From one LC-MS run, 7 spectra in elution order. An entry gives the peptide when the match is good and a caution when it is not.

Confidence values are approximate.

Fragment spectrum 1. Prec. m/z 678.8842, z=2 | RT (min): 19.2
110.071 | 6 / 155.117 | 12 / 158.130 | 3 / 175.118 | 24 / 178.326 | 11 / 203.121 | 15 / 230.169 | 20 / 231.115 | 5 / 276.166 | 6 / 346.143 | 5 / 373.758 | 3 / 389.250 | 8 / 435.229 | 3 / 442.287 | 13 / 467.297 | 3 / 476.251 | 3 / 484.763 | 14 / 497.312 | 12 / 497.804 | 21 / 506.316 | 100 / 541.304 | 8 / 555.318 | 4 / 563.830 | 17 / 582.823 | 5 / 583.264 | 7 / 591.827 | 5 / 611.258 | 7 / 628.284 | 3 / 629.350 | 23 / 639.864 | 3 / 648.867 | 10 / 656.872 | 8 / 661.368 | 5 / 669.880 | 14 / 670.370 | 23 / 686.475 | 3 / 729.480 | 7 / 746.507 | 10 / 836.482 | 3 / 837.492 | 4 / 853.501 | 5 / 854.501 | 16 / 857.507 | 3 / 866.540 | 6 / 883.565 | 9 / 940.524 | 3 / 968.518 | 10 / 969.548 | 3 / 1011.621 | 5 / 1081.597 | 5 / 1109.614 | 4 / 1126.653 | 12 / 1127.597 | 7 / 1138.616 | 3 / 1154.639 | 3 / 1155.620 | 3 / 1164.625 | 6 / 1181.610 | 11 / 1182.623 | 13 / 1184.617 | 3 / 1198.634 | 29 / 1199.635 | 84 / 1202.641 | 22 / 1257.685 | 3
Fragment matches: {"y1 +R": 175.118, "y2 +T": 276.166, "y3 +L": 389.250, "y4 +K[+229.1629]": 746.507, "y4++": 373.758, "y5 +H": 883.565, "y5++": 442.287, "y6 +Q": 1011.621, "y6++": 506.316, "y7 +D": 1126.653, "y7++": 563.830, "y8 +M": 1257.685, "y8++": 629.350, "b2 +VM": 231.115, "b3 +D": 346.143, "b5 +QH": 611.258, "b6 +K[+229.1629]": 968.518, "b6++": 484.763, "b7 +L": 1081.597, "b7++": 541.304, "b8++ +T": 591.827, "y4-NH3": 729.480, "y5-NH3": 866.540, "y6-H2O++": 497.312, "y6-NH3++": 497.804, "y7-NH3": 1109.614, "y7-NH3++": 555.318, "b6-NH3++": 476.251, "b8-H2O++": 582.823, "a2": 203.121, "a5": 583.264, "a6": 940.524, "prec-H2O++": 669.880, "prec-NH3++": 670.370, "immonium H": 110.071, "tag ion": 230.169}
Best candidate: VMDQHK[+229.1629]LTR, 99%

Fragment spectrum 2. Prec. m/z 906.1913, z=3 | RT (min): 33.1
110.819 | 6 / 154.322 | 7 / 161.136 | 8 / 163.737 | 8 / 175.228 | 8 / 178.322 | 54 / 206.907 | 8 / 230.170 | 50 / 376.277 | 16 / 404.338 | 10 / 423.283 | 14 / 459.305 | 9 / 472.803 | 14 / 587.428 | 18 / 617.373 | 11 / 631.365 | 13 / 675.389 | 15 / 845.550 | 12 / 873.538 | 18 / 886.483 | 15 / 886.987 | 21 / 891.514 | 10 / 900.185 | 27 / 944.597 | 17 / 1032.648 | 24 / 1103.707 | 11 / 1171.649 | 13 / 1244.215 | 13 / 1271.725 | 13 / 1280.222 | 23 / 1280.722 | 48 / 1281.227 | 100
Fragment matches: {"y1 +K[+229.1629]": 376.277, "y5": 1032.648, "y6 +A": 1103.707, "y12++": 886.483, "b1 +[+229.1629]-K[+229.1629]": 587.428, "b5": 944.597, "b5++": 472.803, "b8++ +PGY": 631.365, "y8-H2O++": 675.389, "prec-NH3+++": 900.185, "tag ion": 230.170, "y12++ 13C": 886.987}
Best candidate: [+229.1629]-K[+229.1629]TGQAPGYSYTAANK[+229.1629]NK[+229.1629] via the M+1 peak, 90%

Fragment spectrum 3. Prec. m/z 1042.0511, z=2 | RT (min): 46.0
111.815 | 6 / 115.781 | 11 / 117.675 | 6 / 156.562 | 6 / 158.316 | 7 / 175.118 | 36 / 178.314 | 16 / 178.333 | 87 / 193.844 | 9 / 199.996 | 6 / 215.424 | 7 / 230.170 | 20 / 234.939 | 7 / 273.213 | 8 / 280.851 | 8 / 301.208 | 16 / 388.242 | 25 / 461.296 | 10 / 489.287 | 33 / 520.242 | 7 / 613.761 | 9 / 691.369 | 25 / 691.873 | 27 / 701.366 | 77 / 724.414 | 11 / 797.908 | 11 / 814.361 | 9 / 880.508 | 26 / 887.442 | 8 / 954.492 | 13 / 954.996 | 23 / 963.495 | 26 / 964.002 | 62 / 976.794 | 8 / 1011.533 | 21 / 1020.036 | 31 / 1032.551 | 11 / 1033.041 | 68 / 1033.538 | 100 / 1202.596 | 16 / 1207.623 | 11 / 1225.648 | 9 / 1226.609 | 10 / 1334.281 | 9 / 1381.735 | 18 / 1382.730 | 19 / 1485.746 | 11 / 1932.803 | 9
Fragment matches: {"y1 +R": 175.118, "y8": 880.508, "y12": 1381.735, "y12++": 691.369, "b1 +[+229.1629]-A": 301.208, "b2 +S": 388.242, "b3 +T": 489.287, "b5 +PD": 701.366, "b6 +W": 887.442, "b9 +VSE": 1202.596, "b16++": 954.492, "a1": 273.213, "a3": 461.296, "prec-H2O++": 1032.551, "prec-NH3++": 1033.041, "tag ion": 230.170, "y12++ 13C": 691.873, "b16++ 13C": 954.996, "prec-NH3++ 13C": 1033.538, "y12 13C": 1382.730}
Best candidate: [+229.1629]-ASTPDWVSEGPQPGLRR via the M+1 peak, 85%; something else, 15%

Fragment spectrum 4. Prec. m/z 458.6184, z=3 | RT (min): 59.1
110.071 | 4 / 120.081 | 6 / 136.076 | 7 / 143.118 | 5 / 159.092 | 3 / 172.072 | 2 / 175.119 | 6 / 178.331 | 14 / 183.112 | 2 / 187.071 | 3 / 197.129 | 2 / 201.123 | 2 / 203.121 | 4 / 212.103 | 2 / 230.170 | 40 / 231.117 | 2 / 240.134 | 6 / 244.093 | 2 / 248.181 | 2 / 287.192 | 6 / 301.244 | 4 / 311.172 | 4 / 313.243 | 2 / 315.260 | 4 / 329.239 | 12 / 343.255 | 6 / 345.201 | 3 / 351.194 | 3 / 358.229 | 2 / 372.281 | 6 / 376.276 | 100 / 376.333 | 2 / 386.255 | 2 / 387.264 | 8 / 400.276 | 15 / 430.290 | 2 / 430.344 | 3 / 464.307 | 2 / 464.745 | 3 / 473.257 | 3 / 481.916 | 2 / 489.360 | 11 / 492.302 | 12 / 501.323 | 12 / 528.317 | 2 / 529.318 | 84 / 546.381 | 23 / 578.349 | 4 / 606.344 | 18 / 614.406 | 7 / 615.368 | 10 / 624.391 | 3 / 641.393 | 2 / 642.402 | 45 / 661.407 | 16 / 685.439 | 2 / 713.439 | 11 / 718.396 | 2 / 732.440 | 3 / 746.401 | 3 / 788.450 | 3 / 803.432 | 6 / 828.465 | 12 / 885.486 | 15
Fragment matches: {"y1 +K[+229.1629]": 376.276, "y2 +I": 489.360, "y3 +G": 546.381, "y4 +N[+0.9840]": 661.407, "y5 +A": 732.440, "b1 +[+229.1629]-G": 287.192, "b2 +L": 400.276, "b3 +E": 529.318, "b4 +L": 642.402, "b5 +A": 713.439, "b6 +N[+0.9840]": 828.465, "b7 +G": 885.486, "b4-H2O": 624.391, "a2": 372.281, "a3": 501.323, "a4": 614.406, "internal-AN[+0.9840]": 187.071, "internal-AN[+0.9840]G": 244.093, "tag ion": 230.170}
Best candidate: [+229.1629]-GLELAN[+0.9840]GIK[+229.1629], 99%

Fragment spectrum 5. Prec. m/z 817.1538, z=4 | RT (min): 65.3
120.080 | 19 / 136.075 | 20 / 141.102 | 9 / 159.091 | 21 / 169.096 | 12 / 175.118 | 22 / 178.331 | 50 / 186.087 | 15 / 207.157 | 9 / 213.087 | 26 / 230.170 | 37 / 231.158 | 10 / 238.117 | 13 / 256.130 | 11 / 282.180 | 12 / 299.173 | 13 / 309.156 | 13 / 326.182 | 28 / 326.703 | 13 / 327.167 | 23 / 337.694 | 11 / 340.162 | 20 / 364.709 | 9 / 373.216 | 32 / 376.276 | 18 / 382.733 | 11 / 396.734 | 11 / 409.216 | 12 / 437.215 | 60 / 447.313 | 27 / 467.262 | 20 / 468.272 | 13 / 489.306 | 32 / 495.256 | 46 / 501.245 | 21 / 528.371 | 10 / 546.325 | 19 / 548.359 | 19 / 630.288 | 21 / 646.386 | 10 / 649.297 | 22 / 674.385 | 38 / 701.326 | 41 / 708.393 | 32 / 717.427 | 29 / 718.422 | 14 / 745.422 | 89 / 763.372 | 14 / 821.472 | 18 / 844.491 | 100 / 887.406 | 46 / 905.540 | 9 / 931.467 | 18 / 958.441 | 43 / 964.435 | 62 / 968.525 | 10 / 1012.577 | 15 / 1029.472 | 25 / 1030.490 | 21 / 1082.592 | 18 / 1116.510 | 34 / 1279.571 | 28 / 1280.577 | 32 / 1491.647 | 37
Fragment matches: {"y1 +R": 175.118, "y3 +YY": 501.245, "y4 +E": 630.288, "y5 +A": 701.326, "y6 +W": 887.406, "y7 +A": 958.441, "y8 +A": 1029.472, "y9 +S": 1116.510, "y10 +Y": 1279.571, "y12 +PD": 1491.647, "y17++": 964.435, "b2 +K[+229.1629]M": 489.306, "b3 +G": 546.325, "b4 +Q": 674.385, "b4++": 337.694, "b5 +A": 745.422, "b5++": 373.216, "b6 +V": 844.491, "b8 +PA": 1012.577, "a4": 646.386, "a5": 717.427, "internal-PA-CO": 141.102, "internal-PA": 169.096, "internal-GQ": 186.087, "internal-PD": 213.087, "internal-PTG-H2O": 238.117, "internal-PTG": 256.130, "internal-QAV": 299.173, "internal-PPGG": 309.156, "internal-APTG": 327.167, "internal-PGGQ": 340.162, "internal-PPGGQ": 437.215, "internal-PAPTGA": 495.256, "immonium Y": 136.075, "immonium W": 159.091, "tag ion": 230.170, "y10 13C": 1280.577}
Best candidate: K[+229.1629]MGQAVPAPTGAPPGGQPDYSAAWAEYYR, 99%

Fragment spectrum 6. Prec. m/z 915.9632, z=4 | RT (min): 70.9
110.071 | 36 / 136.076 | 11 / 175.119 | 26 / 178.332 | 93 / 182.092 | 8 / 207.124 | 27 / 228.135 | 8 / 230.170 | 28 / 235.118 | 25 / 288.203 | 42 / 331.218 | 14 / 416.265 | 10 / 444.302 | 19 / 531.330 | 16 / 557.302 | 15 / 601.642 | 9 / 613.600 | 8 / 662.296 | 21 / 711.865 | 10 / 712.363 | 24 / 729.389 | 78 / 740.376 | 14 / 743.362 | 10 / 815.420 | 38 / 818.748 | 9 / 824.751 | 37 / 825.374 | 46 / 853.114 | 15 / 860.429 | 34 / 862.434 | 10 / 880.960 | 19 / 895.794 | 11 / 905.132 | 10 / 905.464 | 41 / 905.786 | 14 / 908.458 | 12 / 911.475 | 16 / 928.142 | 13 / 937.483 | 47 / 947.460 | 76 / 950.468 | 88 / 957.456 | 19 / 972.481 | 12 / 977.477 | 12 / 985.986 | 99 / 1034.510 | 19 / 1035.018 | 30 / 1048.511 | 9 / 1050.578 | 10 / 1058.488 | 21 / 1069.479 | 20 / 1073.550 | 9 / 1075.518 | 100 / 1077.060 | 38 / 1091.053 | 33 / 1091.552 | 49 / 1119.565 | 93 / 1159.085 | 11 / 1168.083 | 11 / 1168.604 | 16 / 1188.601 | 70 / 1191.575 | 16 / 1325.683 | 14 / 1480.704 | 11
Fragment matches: {"y1 +R": 175.119, "y2 +I": 288.203, "y3 +Q": 416.265, "y6 +PSE": 729.389, "y7 +M": 860.429, "y8 +S": 947.460, "y9 +Q": 1075.518, "y10 +L": 1188.601, "y12++ +PH": 711.865, "y13++ +G": 740.376, "y16++ +API": 880.960, "y24+++": 908.458, "b1 +[+229.1629]-T": 331.218, "b2 +L": 444.302, "b3 +S": 531.330, "b7": 937.483, "b8 +L": 1050.578, "b15++": 950.468, "b16++ +A": 985.986, "b17++ +P": 1034.510, "b18++ +I": 1091.053, "b19++ +G": 1119.565, "b20++ +P": 1168.083, "b21+++ +H": 824.751, "b23+++ +LQ": 905.132, "y6-NH3": 712.363, "y9-NH3": 1058.488, "b16-NH3++": 977.477, "b20-H2O++": 1159.085, "internal-PH-CO": 207.124, "internal-LN": 228.135, "internal-PH": 235.118, "immonium H": 110.071, "immonium Y": 136.076, "tag ion": 230.170, "b23+++ 13C": 905.464, "b17++ 13C": 1035.018, "b18++ 13C": 1091.552}
Best candidate: [+229.1629]-TLSFGSDLNYATREDAPIGPHLQSMPSEQIR via the M+1 peak, 99%

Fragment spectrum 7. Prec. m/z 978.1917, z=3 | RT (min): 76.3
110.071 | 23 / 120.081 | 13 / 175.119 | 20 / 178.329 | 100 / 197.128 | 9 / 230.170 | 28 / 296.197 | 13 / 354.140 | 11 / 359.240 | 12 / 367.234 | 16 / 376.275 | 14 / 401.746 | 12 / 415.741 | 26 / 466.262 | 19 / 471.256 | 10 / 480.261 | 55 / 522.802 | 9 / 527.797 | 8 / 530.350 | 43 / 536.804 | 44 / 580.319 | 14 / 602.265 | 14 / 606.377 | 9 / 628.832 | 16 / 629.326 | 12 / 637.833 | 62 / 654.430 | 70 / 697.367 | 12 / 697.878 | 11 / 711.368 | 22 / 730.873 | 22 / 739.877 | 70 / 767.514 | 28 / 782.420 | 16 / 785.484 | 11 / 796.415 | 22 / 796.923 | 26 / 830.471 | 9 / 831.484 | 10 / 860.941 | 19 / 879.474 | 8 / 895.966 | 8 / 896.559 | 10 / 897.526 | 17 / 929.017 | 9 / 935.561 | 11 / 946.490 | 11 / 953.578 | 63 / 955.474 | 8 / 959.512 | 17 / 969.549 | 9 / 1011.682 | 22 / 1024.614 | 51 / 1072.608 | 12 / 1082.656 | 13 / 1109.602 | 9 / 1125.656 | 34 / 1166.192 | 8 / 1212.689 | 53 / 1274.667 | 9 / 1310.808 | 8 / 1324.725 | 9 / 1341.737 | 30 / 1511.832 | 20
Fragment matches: {"y1 +R": 175.119, "y3 +AI": 359.240, "y6 +PVV": 654.430, "y7 +I": 767.514, "y8 +E": 896.559, "y9 +G": 953.578, "y10 +A": 1024.614, "y11 +T": 1125.656, "y12 +S": 1212.689, "y13 +E": 1341.737, "y15 +GL": 1511.832, "b3 +K[+229.1629]TF": 606.377, "b5 +SH": 830.471, "b5++": 415.741, "b6 +E": 959.512, "b6++": 480.261, "b7 +L": 1072.608, "b7++": 536.804, "b8++ +S": 580.319, "b9 +D": 1274.667, "b9++": 637.833, "b10++ +F": 711.368, "b11++ +G": 739.877, "b12++ +L": 796.415, "b13++ +E": 860.941, "y9-H2O": 935.561, "y13-NH3": 1324.725, "b6-H2O++": 471.256, "b7-H2O++": 527.797, "b9-H2O++": 628.832, "b9-NH3++": 629.326, "b11-H2O++": 730.873, "internal-PV": 197.128, "internal-PVV": 296.197, "internal-SHE": 354.140, "internal-PVVA": 367.234, "immonium H": 110.071, "immonium F": 120.081, "tag ion": 230.170, "b12++ 13C": 796.923}
Best candidate: K[+229.1629]TFSHELSDFGLESTAGEIPVVAIR, 60%; [+229.1629]-KTFSHELSDFGLESTAGEIPVVAIR, 35%

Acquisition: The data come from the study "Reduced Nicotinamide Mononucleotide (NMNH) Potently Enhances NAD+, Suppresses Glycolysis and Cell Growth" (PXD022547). Origin (species): Homo sapiens. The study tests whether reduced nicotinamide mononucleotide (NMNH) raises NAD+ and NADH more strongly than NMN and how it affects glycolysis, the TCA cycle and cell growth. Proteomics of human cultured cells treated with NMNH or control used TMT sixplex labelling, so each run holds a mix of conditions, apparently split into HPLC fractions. Recorded for this sample: material: cultured cells. Proteins were digested with trypsin. The spectra come from Orbitrap Fusion Lumos, and fragmentation was by HCD.